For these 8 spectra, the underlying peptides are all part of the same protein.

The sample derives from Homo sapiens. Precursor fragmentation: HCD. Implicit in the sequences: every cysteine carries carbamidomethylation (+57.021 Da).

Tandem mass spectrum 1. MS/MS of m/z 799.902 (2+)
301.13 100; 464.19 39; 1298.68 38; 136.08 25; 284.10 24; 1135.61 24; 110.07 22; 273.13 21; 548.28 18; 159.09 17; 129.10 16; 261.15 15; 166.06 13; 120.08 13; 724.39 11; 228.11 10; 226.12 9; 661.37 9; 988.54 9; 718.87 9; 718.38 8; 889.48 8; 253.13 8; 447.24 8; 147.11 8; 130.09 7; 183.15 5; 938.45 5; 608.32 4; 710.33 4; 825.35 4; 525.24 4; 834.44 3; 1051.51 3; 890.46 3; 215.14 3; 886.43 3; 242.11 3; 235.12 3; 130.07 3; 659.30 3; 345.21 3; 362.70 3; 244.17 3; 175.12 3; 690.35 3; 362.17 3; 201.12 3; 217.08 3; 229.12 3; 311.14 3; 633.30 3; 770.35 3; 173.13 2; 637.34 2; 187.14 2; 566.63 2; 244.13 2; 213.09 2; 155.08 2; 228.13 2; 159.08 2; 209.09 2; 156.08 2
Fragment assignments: 301.13 -> b2, 464.19 -> b3, 1298.68 -> y10, 136.08 -> immonium Y, 1135.61 -> y9, 110.07 -> immonium H, 273.13 -> a2, 548.28 -> y4, 159.09 -> immonium W, 129.10 -> y1-H2O, 261.15 -> y2, 120.08 -> immonium F, 661.37 -> y5, 988.54 -> y8, 718.87 -> y11²⁺ isotope, 718.38 -> y11²⁺, 889.48 -> y7, 447.24 -> y3, 147.11 -> y1, 130.09 -> y1-NH3, 938.45 -> b7, 710.33 -> b5, 825.35 -> b6, 1051.51 -> b8, 215.14 -> IT internal, 201.12 -> DI-CO internal, 229.12 -> DI internal, 311.14 -> YF internal, 187.14 -> IT-CO internal, 244.13 -> y2-NH3
Plausible peptides: {"YHYFVDIITWNK": "firm, 99%"}

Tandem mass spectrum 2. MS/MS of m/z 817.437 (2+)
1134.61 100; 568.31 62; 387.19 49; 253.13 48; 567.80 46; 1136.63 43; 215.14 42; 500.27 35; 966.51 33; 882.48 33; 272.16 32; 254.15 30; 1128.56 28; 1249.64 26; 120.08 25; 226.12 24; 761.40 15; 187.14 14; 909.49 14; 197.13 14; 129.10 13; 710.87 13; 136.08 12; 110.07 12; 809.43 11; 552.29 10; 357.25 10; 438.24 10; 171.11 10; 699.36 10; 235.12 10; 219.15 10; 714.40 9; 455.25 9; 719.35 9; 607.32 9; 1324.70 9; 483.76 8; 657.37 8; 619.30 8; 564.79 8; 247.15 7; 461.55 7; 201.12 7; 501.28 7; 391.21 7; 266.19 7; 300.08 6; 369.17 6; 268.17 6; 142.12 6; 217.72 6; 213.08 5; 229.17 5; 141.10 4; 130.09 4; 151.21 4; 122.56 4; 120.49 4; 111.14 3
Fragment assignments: 1134.61 -> y11, 568.31 -> y11²⁺ isotope, 387.19 -> TGLD internal, 253.13 -> y2, 567.80 -> y11²⁺, 215.14 -> b2, 500.27 -> b5, 966.51 -> y9, 272.16 -> b3, 254.15 -> b3-H2O, 1249.64 -> y12, 120.08 -> immonium F, 226.12 -> PAG internal, 187.14 -> a2, 909.49 -> y8, 197.13 -> b2-H2O, 110.07 -> immonium H, 552.29 -> y5, 438.24 -> y4, 171.11 -> GL internal, 699.36 -> y6, 235.12 -> y2-H2O, 455.25 -> y8²⁺, 483.76 -> y9²⁺, 657.37 -> PLFNGK internal, 268.17 -> GPL internal
Plausible peptides: {"ITGLDPAGPLFNGKPH": "firm, 99%"}

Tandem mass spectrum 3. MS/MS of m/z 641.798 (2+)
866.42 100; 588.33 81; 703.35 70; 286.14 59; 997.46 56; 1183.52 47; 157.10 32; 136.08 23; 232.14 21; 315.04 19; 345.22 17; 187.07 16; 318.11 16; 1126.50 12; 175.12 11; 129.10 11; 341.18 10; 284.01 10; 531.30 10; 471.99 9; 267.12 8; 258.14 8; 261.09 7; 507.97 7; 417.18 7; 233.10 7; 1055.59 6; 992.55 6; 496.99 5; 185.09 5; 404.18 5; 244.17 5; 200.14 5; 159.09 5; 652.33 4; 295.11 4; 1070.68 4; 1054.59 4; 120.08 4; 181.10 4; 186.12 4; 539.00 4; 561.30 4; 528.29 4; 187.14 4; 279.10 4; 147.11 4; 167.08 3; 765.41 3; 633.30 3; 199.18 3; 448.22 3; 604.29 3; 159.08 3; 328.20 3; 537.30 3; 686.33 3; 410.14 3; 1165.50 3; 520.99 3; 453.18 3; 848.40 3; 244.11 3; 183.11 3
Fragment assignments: 866.42 -> y7, 588.33 -> y5, 703.35 -> y6, 286.14 -> b3, 997.46 -> y8, 1183.52 -> y10, 157.10 -> b2, 136.08 -> immonium Y, 232.14 -> y2, 345.22 -> y3, 187.07 -> GE internal, 318.11 -> GEM internal, 1126.50 -> y9, 175.12 -> y1, 129.10 -> a2, 531.30 -> y4, 267.12 -> MY-CO internal, 258.14 -> a3, 261.09 -> EM internal, 417.18 -> b4, 233.10 -> EM-CO internal, 159.09 -> immonium W, 295.11 -> MY internal, 279.10 -> YD internal, 159.08 -> GE-CO internal, 328.20 -> y3-NH3, 410.14 -> MYD internal, 1165.50 -> y10-H2O, 848.40 -> y7-H2O, 244.11 -> GW internal
Plausible peptides: {"VGEMYDGWLGR": "firm, 99%"}

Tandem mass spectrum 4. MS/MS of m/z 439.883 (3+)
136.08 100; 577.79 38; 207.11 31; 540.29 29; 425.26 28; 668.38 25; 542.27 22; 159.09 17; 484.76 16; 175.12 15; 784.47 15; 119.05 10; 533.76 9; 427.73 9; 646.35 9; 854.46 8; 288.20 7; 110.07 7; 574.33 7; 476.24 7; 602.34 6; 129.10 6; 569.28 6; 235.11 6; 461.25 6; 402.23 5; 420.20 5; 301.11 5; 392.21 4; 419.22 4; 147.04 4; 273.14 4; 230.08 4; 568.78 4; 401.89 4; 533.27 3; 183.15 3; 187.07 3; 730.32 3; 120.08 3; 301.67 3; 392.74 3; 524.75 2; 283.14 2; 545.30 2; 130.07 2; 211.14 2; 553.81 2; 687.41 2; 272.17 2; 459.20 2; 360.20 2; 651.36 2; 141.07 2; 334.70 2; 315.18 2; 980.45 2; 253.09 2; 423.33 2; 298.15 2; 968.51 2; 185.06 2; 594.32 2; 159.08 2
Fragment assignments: 136.08 -> immonium Y, 577.79 -> y9²⁺, 207.11 -> a2, 540.29 -> y4, 425.26 -> y3, 668.38 -> y5, 542.27 -> y8²⁺, 159.09 -> immonium W, 484.76 -> y7²⁺, 175.12 -> y1, 533.76 -> y8-NH3²⁺, 427.73 -> y6²⁺, 854.46 -> y6, 288.20 -> y2, 110.07 -> immonium H, 476.24 -> y7-NH3²⁺, 569.28 -> y9-NH3²⁺, 235.11 -> b2, 301.11 -> ADN internal, 419.22 -> y6-NH3²⁺, 230.08 -> DN internal, 568.78 -> y9-H2O²⁺, 533.27 -> y8-H2O²⁺, 187.07 -> AD internal, 651.36 -> y5-NH3, 334.70 -> y5²⁺, 315.18 -> WK internal, 253.09 -> DH internal, 968.51 -> y7, 159.08 -> AD-CO internal
Plausible peptides: {"YADNWKDHLR": "firm, 99%"}

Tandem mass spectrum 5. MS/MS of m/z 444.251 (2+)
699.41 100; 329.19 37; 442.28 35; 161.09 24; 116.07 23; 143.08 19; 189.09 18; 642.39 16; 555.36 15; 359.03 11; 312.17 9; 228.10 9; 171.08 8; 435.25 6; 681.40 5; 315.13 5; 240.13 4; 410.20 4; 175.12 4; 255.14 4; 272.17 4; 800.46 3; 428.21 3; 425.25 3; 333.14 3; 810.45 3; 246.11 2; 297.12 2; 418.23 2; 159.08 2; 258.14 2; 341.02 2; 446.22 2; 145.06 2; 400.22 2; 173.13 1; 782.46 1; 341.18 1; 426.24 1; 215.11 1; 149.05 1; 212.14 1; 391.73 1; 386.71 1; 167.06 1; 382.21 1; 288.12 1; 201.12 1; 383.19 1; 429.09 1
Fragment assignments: 699.41 -> y7, 329.19 -> y3, 442.28 -> y4, 161.09 -> a2, 189.09 -> b2, 642.39 -> y6, 555.36 -> y5, 312.17 -> y3-NH3, 228.10 -> b3-H2O, 171.08 -> b2-H2O, 435.25 -> parent-H2O²⁺, 681.40 -> y7-H2O, 315.13 -> b4-H2O, 240.13 -> GSL-H2O internal, 175.12 -> y1, 255.14 -> y2-NH3, 272.17 -> y2, 800.46 -> y8, 428.21 -> b5-H2O, 425.25 -> y4-NH3, 333.14 -> b4, 246.11 -> b3, 418.23 -> a5, 159.08 -> TG internal, 258.14 -> GSL internal, 446.22 -> b5, 145.06 -> GS internal, 173.13 -> SL-CO internal, 782.46 -> y8-H2O, 391.73 -> y8-H2O²⁺, 201.12 -> SL internal
Plausible peptides: {"STGSLIGPR": "firm, 99%"}

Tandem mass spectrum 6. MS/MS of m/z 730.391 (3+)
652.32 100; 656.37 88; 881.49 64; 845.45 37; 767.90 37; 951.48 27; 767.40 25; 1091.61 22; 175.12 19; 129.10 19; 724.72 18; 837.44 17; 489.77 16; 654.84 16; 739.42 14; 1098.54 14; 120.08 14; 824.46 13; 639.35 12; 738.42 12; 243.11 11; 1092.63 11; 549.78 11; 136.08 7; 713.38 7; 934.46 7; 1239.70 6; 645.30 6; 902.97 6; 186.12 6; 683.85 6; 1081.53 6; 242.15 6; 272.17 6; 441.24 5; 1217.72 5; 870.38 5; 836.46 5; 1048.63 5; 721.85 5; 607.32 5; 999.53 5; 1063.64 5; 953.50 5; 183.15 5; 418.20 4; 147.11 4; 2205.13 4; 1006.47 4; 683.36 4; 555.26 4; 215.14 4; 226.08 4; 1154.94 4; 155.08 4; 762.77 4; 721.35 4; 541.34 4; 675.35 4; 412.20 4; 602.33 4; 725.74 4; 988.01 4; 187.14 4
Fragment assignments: 652.32 -> y5, 656.37 -> b6, 881.49 -> b9, 767.90 -> y14²⁺ isotope, 951.48 -> y8, 767.40 -> y14²⁺, 175.12 -> y1, 724.72 -> parent-NH3³⁺, 837.44 -> y7, 489.77 -> b10²⁺, 654.84 -> y11²⁺, 1098.54 -> y9, 120.08 -> immonium F, 824.46 -> b8, 639.35 -> b6-NH3, 549.78 -> y9²⁺, 186.12 -> b3²⁺, 441.24 -> b9²⁺, 418.20 -> y3, 555.26 -> y4, 215.14 -> IT internal, 155.08 -> GP internal, 541.34 -> b5, 187.14 -> IT-CO internal
Plausible peptides: {"RITGLDPAGPLFNGKPHQDR": "firm, 99%"}

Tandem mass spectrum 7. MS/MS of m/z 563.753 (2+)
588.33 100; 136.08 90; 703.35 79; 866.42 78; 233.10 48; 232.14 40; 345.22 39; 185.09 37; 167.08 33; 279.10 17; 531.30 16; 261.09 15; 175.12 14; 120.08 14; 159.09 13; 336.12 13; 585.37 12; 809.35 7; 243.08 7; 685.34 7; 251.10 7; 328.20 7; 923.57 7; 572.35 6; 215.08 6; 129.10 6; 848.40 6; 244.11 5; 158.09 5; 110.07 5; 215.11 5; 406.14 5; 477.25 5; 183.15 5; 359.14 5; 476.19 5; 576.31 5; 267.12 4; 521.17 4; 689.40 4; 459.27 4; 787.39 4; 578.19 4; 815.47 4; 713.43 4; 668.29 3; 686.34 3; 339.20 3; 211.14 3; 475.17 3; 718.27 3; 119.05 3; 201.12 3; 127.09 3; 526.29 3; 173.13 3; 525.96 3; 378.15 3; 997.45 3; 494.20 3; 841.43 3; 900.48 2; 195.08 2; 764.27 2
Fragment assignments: 588.33 -> y5, 136.08 -> immonium Y, 703.35 -> y6, 866.42 -> y7, 233.10 -> a2, 232.14 -> y2, 345.22 -> y3, 279.10 -> YD internal, 531.30 -> y4, 261.09 -> b2, 175.12 -> y1, 159.09 -> immonium W, 336.12 -> YDG internal, 243.08 -> b2-H2O, 685.34 -> y6-H2O, 251.10 -> YD-CO internal, 328.20 -> y3-NH3, 848.40 -> y7-H2O, 244.11 -> GW internal, 158.09 -> y1-NH3, 215.11 -> y2-NH3, 406.14 -> b3-H2O, 359.14 -> DGW internal, 521.17 -> b4-H2O, 578.19 -> b5-H2O, 997.45 -> y8, 764.27 -> b6-H2O
Plausible peptides: {"EMYDGWLGR": "firm, 99%"}

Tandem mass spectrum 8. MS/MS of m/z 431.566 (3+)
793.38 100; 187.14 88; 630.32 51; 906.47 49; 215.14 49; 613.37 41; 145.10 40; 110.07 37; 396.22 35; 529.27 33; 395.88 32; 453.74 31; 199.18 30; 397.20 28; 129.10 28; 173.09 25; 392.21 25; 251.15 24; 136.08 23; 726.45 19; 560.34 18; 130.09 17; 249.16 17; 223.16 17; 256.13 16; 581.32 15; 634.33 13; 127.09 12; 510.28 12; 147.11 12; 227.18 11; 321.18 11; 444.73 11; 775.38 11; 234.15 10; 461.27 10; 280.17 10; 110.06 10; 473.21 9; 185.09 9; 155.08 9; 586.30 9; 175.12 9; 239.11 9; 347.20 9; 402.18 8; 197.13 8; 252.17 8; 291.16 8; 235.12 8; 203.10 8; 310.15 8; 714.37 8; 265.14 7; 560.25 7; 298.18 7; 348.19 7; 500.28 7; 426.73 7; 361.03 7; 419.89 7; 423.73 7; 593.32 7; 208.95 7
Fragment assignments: 793.38 -> y7, 187.14 -> TL-CO internal, 630.32 -> y6, 906.47 -> y8, 215.14 -> TL internal, 145.10 -> a2, 110.07 -> immonium H, 529.27 -> y5, 453.74 -> y8²⁺, 199.18 -> LI-CO internal, 397.20 -> y7²⁺, 129.10 -> y1-H2O, 173.09 -> b2, 392.21 -> y4, 136.08 -> immonium Y, 130.09 -> y1-NH3, 256.13 -> b3-H2O, 510.28 -> y9²⁺, 147.11 -> y1, 227.18 -> LI internal, 321.18 -> y3, 444.73 -> y8-H2O²⁺, 775.38 -> y7-H2O, 234.15 -> y2, 473.21 -> YTHA internal, 185.09 -> TT-H2O internal, 155.08 -> b2-H2O, 239.11 -> TH internal, 402.18 -> YTH internal, 197.13 -> TL-H2O internal, 203.10 -> TT internal, 310.15 -> THA internal, 265.14 -> y5²⁺
Plausible peptides: {"ATTLIYTHASSK": "firm, 99%"}

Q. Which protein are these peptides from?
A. Lipase member H (LIPH, Q8WWY8).

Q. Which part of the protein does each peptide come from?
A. ATTLIYTHASSK (112-123), VGEMYDGWLGR (163-173), EMYDGWLGR (165-173), RITGLDPAGPLFNGKPHQDR (173-192), ITGLDPAGPLFNGKPH (174-189), YADNWKDHLR (298-307), YHYFVDIITWNK (329-340), STGSLIGPR (397-405).

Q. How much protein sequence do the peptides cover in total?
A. The protein has 451 residues and they cover 73 of them (16%).